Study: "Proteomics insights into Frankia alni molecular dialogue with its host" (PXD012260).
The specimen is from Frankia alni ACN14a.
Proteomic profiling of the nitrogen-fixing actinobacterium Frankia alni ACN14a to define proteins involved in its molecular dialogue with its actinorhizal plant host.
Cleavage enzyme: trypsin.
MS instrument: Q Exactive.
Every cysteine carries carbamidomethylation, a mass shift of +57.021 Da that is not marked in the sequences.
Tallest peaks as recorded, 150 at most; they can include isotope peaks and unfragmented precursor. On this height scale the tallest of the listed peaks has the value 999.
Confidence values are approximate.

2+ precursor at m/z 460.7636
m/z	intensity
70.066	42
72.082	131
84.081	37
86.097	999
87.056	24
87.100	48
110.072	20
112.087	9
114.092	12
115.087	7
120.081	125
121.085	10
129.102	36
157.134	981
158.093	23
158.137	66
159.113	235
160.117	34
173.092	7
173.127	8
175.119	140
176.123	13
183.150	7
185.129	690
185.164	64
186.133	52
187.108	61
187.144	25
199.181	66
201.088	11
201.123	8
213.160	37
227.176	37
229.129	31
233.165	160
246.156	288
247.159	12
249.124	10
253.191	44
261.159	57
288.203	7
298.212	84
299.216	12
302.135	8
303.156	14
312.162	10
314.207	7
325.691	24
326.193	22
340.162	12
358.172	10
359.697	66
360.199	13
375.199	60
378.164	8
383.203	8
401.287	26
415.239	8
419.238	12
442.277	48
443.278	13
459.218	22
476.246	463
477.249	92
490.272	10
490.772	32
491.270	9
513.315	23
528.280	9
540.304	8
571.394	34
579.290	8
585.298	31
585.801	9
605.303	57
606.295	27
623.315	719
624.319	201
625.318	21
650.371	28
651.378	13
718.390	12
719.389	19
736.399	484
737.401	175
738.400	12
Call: ALLFTEAR, probability 99%
Chemical formula: C42H69N11O12 | Monoisotopic mass: 919.5127 Da | Precursor error: -0.1 ppm | Share of listed intensity explained: 83% | Bond coverage: 6 of 7 | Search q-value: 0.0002 | Taxon: Frankia alni | Measured neutral mass: 919.513 Da
Fragment assignments:
y1: 175.119
y2: 246.156
y3: 375.199
y4: 476.246
y5: 623.315
y5++: 312.162
y6: 736.399
b2: 185.129
b3: 298.212
y1-NH3: 158.093
y2-NH3: 229.129
y3-NH3: 358.172
y5-H2O: 605.303
y5-NH3: 606.295
y5-H2O++: 303.156
y6-H2O: 718.390
y6-H2O++: 359.697
a2: 157.134
internal EA-CO: 173.092
internal LL-CO: 199.181
internal EA: 201.088
internal LL: 227.176
internal LF-CO: 233.165
internal FT: 249.124
internal LF: 261.159
internal TEA: 302.135
internal FTE: 378.164
imm(L/I): 86.097
imm(R-NH3): 112.087
imm(F): 120.081
imm(L/I) isotope: 87.100
imm(F) isotope: 121.085
a2 isotope: 158.137
y1 isotope: 176.123
b2 isotope: 186.133
y2 isotope: 247.159
b3 isotope: 299.216
y6-H2O++ isotope: 360.199
y4 isotope: 477.249
y5 isotope: 624.319
y5 2nd isotope: 625.318
y6 isotope: 737.401
y6 2nd isotope: 738.400